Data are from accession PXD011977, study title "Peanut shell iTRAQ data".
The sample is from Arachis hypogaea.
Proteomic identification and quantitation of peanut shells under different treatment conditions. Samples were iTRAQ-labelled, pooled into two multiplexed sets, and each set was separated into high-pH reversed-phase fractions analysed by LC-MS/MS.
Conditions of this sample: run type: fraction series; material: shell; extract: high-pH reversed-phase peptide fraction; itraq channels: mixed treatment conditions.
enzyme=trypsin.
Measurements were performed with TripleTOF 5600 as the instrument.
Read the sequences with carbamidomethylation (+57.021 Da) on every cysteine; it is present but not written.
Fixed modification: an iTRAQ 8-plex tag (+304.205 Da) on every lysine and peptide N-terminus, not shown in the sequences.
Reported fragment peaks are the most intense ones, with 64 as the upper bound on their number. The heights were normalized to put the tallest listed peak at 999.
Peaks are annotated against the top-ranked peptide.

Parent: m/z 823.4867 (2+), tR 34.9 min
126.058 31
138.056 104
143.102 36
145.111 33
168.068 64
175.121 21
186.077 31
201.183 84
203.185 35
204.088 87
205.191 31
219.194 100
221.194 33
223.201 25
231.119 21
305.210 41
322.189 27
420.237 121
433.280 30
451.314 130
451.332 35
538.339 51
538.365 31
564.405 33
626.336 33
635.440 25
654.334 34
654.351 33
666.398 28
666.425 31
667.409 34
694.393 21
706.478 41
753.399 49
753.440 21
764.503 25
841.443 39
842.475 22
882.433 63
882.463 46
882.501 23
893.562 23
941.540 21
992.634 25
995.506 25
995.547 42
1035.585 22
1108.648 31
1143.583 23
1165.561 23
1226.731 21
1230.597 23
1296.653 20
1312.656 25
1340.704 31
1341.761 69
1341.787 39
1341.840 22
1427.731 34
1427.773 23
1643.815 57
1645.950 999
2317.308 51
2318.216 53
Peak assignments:
y1 +K 451.314
y5 893.562
y6 +V 992.634
y8 +SF 1226.731
b1 +D 420.237
b3 +SF 654.334
b4 +V 753.399
b5 +E 882.463
b6 +L 995.547
a3 626.336
Proposed peptide: DSFVELLSK, very likely
Chemical formula: C61[13C]14H124N16[15N]2O22; Precursor mass error: +2.5 ppm; Intensity explained: 15%; Cleavages seen: 6 of 8; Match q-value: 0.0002; Taxon: Arachis hypogaea